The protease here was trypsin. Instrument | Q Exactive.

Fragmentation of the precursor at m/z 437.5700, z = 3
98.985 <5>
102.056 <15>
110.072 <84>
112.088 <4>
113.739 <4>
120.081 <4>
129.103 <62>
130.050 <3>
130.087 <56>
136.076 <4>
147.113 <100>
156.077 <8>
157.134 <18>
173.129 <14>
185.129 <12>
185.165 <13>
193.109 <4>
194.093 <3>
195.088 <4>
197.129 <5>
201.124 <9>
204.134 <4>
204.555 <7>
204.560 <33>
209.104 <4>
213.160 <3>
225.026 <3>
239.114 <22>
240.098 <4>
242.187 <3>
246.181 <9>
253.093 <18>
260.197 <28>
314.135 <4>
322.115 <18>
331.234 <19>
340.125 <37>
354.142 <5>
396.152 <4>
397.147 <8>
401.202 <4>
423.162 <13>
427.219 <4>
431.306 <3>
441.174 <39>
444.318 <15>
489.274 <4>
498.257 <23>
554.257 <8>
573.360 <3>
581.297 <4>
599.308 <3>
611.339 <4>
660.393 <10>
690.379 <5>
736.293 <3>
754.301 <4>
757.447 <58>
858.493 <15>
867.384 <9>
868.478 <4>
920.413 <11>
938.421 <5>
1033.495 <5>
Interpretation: ISDHTPSELAIK 99%
Modified residues: none
Molecular formula: C57H95N15O20
Calculated mass: 1309.6878 Da
Precursor mass error: +0.3 ppm
Explained intensity: 79%
Cleavages seen: 10 of 11
Measured neutral mass: 1309.688 Da
Order not fixed by the main ion series: D3-H4
Identified fragments: 147.113 -> y1, 260.197 -> y2, 331.234 -> y3, 444.318 -> y4, 573.360 -> y5, 660.393 -> y6, 757.447 -> y7, 858.493 -> y8, 599.308 -> y11^2, 201.124 -> b2, 554.257 -> b5, 867.384 -> b8, 129.103 -> y1-H2O, 130.087 -> y1-NH3, 242.187 -> y2-H2O, 489.274 -> y9-H2O^2, 1033.495 -> b10-H2O, 173.129 -> a2, 157.134 -> internal LA-CO, 185.129 -> internal LA, 239.114 -> internal HT, 253.093 -> internal DH, 314.135 -> internal PSE, 322.115 -> internal SDH-H2O, 340.125 -> internal SDH, 354.142 -> internal DHT, 401.202 -> internal SELA, 427.219 -> internal PSEL, 441.174 -> internal SDHT, 498.257 -> internal PSELA, 611.339 -> internal PSELAI, 102.056 -> imm. E, 110.072 -> imm. H